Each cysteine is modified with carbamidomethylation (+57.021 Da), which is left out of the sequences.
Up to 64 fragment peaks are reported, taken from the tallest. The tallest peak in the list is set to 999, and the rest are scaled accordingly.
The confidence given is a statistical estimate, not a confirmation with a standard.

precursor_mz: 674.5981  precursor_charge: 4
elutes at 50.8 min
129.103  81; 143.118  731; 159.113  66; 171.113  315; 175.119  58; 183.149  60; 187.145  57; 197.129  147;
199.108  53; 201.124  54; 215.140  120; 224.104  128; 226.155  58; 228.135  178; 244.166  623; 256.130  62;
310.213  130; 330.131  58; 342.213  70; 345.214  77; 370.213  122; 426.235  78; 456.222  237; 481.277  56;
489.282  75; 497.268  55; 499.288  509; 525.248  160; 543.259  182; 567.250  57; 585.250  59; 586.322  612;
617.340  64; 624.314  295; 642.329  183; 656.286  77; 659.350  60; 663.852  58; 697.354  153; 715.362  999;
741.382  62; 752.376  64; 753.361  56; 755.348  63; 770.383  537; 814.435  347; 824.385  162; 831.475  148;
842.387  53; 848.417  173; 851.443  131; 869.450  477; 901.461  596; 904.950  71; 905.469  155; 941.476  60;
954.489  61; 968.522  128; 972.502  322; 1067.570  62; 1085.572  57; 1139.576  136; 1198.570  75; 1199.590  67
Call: AVPTWASVQVVDDPGSLASVESPGTPK picked at isotope +1 (highly likely)
Modified residues: none
Chemical formula: C119H188N30O41
Theoretical neutral mass: 2693.3548 Da
Explained intensity: 61%
Protein's organism: Homo sapiens
Annotated peaks: {"y1-H2O": 129.103, "a2": 143.118, "b2": 171.113, "VP internal": 197.129, "PT internal": 199.108, "SL internal": 201.124, "y2-H2O": 226.155, "VQ internal": 228.135, "y2": 244.166, "PGT internal": 256.130, "VDD internal": 330.131, "y3": 345.214, "PGSLA internal": 426.235, "PTWA internal": 456.222, "y5-H2O": 481.277, "y5": 499.288, "PTWAS internal": 543.259, "y6": 586.322, "PTWASV internal": 642.329, "y14²⁺": 663.852, "y7-H2O": 697.354, "y7": 715.362, "y8": 814.435, "y9": 901.461, "y10-H2O": 954.489, "y10": 972.502, "y11-H2O": 1067.570}

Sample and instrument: The sample was taken from Homo sapiens. Enzymatic digestion was performed using trypsin. Fragmentation was carried out by HCD.